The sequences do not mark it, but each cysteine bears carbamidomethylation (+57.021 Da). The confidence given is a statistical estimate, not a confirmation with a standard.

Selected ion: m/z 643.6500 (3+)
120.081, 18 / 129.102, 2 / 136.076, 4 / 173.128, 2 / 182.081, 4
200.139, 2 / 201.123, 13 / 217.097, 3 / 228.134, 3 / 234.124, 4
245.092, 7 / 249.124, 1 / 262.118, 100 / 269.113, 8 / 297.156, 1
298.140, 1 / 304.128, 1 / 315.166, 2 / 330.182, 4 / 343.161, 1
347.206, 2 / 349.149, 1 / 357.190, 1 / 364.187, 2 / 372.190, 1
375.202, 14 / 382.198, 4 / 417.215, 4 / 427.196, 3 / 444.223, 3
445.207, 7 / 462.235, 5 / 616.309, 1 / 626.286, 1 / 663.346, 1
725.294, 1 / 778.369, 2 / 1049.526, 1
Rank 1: KGADIMYTGTLDCWR[Methyl]K
Conf.: 35%
Also possible: something unlisted - 65%
Matched peaks:
120.081	b3-H2O++
129.102	y1-H2O
136.076	Y immonium
372.190	b4
616.309	b6
663.346	y4
778.369	y5
1049.526	y8

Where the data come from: The sample was sourced from Mus musculus. Label-free quantitative proteomics of integral membrane fractions from brain and other organs of adult wild-type mice, used to compare the abundance of calcium transport systems (PMCA, NCX, SERCA) across tissues. There is one run per tissue. Digestion of the proteins employed trypsin.